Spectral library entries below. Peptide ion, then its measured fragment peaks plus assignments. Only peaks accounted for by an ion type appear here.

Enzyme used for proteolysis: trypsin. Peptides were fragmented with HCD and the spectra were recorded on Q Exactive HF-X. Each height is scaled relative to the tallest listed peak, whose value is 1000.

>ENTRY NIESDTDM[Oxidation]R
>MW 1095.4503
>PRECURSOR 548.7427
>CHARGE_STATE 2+
       Product m/z relative abundance                ion
           175.121                 85                 y1
           200.142               1000                 a2
           228.138                186                 b2
           258.159                 76           y2-CH4SO
           322.159                138                 y2
           538.239                 96                 y4
           676.300                103           y6-CH4SO
           740.294                246                 y6
           805.341                306           y7-CH4SO
           869.338                339                 y7
Probability correct: 99%

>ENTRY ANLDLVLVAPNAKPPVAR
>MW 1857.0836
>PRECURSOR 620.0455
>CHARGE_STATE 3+
       Product m/z relative abundance                ion
           158.095                 79                 a2
           169.063                235             b2-NH3
           175.122                 91                 y1
           185.168                195         int(LV-CO)
           186.090                942                 b2
           200.143                 90            int(AK)
           201.126                 87         int(LD-CO)
           212.106                122            int(PN)
           213.163                367            int(LV)
           228.138                115            int(NL)
           229.121                190            int(LD)
           282.150                 49             b3-NH3
           283.144                144           int(APN)
           284.202                 72           int(LVA)
           299.176                149                 b3
           312.233                140           int(VLV)
           326.248                 95           int(LVL)
           328.191                211           int(DLV)
           342.207                139           int(LDL)
           343.166                129           int(NLD)
           354.184                 72          int(APNA)
           397.178                166             b4-NH3
           411.240                175          int(PNAK)
           414.204                208                 b4
           426.764                 53               y8++
           441.278                189          int(LDLV)
           466.775                 76           y9-NH3++
           475.290               1000               y9++
           499.295                 62                 a5
           502.296                 51          y10-NH3++
           510.261                111             b5-NH3
           510.808                607              y10++
           527.288                126                 b5
           539.337                765                 y5
           560.344                321              y11++
           609.337                 91             b6-NH3
           616.886                606              y12++
           626.359                 60                 b6
           666.421                385              y13++
           722.962                121              y14++
           738.475                103                 y7
           780.480                170              y15++
           837.019                 59              y16++
           852.518                 75                 y8
           949.571                781                 y9
          1020.610                346                y10
          1119.680                129                y11
          1232.758                 70                y12
Probability correct: 99%

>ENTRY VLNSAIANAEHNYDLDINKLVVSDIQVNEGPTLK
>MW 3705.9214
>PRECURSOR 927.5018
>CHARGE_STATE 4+
       Product m/z relative abundance                ion
           101.073                 72         immonium Q
           129.104                100             y1-H2O
           147.115                 84                 y1
           185.167               1000                 a2
           202.085                114            int(NS)
           213.163                595                 b2
           228.138                 99            int(LN)
           242.153                 58            int(IQ)
           243.149                 79            int(NK)
           260.200                 54                 y2
           273.123                112           int(NSA)
           302.138                 43           int(VSD)
           327.207                170                 b3
           386.207                 82          int(LNSA)
           414.243                 68                 b4
           455.305                 43          int(NKLV)
           458.303                205                 y4
           467.269                 70             b5-H2O
           468.257                 49             b5-NH3
           484.269                 70           y9-H2O++
           485.278                159                 b5
           515.327                332                 y5
           598.368                 55                 b6
           644.372                127                 y6
           741.389                 51             y7-NH3
           758.415                570                 y7
           857.484                476                 y8
           968.518                113             y9-NH3
           985.544                356                 y9
          1037.219                 56             y28+++
          1048.539                 70              b19++
          1049.038                106          b19++ 13C
          1105.085                 56              b20++
          1127.590                 78             y31+++
          1154.626                109              b21++
          1165.614                166             y32+++
          1213.660                 93                y11
          1300.695                236                y12
          1305.179                189              b24++
          1399.760                201                y13
          1498.833                118                y14
          1611.928                 53                y15
Probability correct: 99%